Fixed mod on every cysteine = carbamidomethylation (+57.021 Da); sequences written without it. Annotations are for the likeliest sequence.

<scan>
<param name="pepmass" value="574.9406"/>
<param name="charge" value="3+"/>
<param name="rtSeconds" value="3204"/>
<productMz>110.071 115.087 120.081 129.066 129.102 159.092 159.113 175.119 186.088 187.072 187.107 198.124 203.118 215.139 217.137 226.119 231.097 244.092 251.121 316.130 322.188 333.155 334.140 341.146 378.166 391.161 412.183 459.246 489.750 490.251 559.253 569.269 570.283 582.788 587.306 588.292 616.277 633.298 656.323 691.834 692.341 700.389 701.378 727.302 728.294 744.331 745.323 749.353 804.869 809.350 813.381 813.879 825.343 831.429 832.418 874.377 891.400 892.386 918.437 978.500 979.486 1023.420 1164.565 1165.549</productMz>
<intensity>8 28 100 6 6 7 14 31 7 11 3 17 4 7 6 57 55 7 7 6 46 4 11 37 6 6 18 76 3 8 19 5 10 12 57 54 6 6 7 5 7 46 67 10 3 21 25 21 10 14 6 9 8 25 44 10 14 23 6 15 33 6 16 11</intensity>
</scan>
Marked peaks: immonium H at 110.071, immonium F at 120.081, y1 at 175.119, internal-DA at 187.072, a2 at 198.124, b2 at 226.119, internal-QD at 244.092, y2 at 322.188, internal-DAF at 334.140, b3 at 341.146, internal-DAFG at 391.161, b4 at 412.183, y3 at 459.246, y7 2+ at 489.750, b5 at 559.253, parent-NH3 3+ at 569.269, y4-NH3 at 570.283, y9 2+ at 582.788, y4 at 587.306, b6 at 616.277, y10 2+ at 656.323, y11 2+ at 691.834, y11 2+ M+1 at 692.341, y5 at 700.389, b7-H2O at 727.302, b7-NH3 at 728.294, b7 at 745.323, y12 2+ at 749.353, y13-NH3 2+ at 804.869, y13 2+ at 813.381, y13 2+ M+1 at 813.879, y6 at 831.429, b8-H2O at 874.377, b8 at 892.386, y7 at 978.500, b9 at 1023.420, y9 at 1164.565
Match: PQDAFGQ[Deamidated]FMLQHFR [0.90]; alternatively PQDAFGQFMLQ[Deamidated]HFR [0.05]
The doubt is over which residue is modified.
Formula: C79H111N21O21S | Error: +0.9 ppm | Share of listed intensity explained: 63% | Cleavages seen: 13 of 13 | Protein match: tRNA wybutosine-synthesizing protein 4 (LCMT2, O60294) | Location: 223-236 | Residues whose order the peaks leave open: none

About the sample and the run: Taxonomy: Homo sapiens. The sample was digested using trypsin. Precursor fragmentation: HCD.